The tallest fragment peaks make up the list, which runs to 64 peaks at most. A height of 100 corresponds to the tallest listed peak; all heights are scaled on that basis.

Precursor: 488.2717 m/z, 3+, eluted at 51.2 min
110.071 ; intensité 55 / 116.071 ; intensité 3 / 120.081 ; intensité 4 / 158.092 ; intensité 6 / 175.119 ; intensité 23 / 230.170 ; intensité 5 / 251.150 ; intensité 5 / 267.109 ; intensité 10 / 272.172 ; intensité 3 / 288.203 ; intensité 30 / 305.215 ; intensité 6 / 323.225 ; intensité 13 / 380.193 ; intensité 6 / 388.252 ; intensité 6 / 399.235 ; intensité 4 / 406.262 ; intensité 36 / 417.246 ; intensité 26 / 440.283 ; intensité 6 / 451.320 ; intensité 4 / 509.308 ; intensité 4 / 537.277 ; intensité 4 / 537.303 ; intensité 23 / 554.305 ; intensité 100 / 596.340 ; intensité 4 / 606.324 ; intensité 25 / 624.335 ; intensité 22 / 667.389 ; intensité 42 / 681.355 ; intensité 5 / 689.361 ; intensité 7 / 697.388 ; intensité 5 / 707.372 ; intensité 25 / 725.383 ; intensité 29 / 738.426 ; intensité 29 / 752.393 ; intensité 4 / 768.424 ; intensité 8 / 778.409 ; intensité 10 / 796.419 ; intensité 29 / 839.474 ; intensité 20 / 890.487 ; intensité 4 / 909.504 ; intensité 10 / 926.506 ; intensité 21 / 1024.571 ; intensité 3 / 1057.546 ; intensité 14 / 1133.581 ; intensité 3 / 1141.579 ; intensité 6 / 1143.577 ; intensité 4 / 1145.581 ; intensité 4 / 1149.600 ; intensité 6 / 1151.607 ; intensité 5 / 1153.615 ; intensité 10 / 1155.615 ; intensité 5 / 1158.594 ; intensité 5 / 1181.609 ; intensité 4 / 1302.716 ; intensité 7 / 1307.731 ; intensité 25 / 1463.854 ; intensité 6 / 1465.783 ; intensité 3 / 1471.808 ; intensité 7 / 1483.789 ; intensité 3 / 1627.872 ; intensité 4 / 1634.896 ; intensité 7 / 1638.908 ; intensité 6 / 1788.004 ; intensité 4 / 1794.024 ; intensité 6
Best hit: (+304.21)-TMSTALHELR
Est. probability: 99%
Next best: none found
Chemical formula: C56[13C]7H108N16[15N]2O19S; Calculated mass: 1461.7934 Da; Error: -0.1 ppm; Intensity explained: 76%; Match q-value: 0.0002; Protein: SLIT-ROBO Rho GTPase activating protein 3 (Srgap3, A0A8I6GHT9); Location: 972-981; Protein's organism: Rattus norvegicus
Ions assigned: 175.12: y1 | 288.20: y2 | 417.25: y3 | 554.31: y4 | 667.39: y5 | 738.43: y6 | 839.47: y7 | 926.51: y8 | 1057.55: y9 | 406.26: b1 | 537.30: b2 | 624.34: b3 | 725.38: b4 | 796.42: b5 | 909.50: b6 | 158.09: y1-NH3 | 399.24: y3-H2O | 537.28: y4-NH3 | 606.32: b3-H2O | 707.37: b4-H2O | 778.41: b5-H2O | 509.31: a2 | 596.34: a3 | 697.39: a4 | 768.42: a5 | 251.15: internal LH | 267.11: internal HE | 380.19: internal LHE | 110.07: immonium H | 305.22: intact tag

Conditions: In terms of species, the sample is from Rattus norvegicus. Recorded for this sample: material: hippocampus; time: young adult (8 weeks old at start); tmt mix: ethanol gavage and water gavage rats; fraction: 2. Proteolytic enzyme: trypsin. MS instrument: Q Exactive HF.